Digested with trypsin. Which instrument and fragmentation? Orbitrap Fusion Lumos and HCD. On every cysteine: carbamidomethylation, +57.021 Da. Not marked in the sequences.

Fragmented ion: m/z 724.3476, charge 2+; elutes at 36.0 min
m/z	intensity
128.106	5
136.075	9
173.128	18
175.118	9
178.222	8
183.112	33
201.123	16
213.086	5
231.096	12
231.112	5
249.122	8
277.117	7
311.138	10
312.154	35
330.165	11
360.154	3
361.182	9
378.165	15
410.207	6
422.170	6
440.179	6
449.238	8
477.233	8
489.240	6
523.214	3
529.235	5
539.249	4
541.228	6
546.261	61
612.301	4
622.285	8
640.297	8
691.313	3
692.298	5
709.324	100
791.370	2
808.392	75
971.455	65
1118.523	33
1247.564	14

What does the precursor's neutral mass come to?
1446.681 Da, found by subtracting 1.00728 from the m/z and multiplying the difference by 2.

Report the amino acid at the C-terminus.
That is arginine (R).

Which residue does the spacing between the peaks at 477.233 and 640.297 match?
The difference is 163.064, which corresponds to tyrosine (Y), residue mass 163.063.

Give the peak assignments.
709.324: y6
808.392: y7
971.455: y8
546.261: y5
312.154: b3-H2O
1118.523: y9
183.112: b2-H2O
173.128: a2
201.123: b2
378.165: internal TEF
1247.564: y10
231.096: internal TE
330.165: b3
311.138: internal FY
175.118: y1
361.182: y3
136.075: imm. Y
640.297: b5
477.233: b4
449.238: a4
622.285: b5-H2O
249.122: internal EF-CO
277.117: internal EF
541.228: internal TEFY
440.179: internal EFY
422.170: internal EFY-H2O
489.240: y4
410.207: internal FYV
213.086: internal TE-H2O
692.298: y6-NH3
529.235: y5-NH3
612.301: a5
539.249: internal EFYV
360.154: internal TEF-H2O
691.313: y6-H2O
791.370: y7-NH3

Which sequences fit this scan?
VTEFYVYGQGER
How sure: 99%

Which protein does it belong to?
UPF0409 lipoprotein (MSMEI_5270, I7FS93), residues 78 to 89.

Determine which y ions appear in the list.
y1, y3, y4, y5, y6, y7, y8, y9 and y10.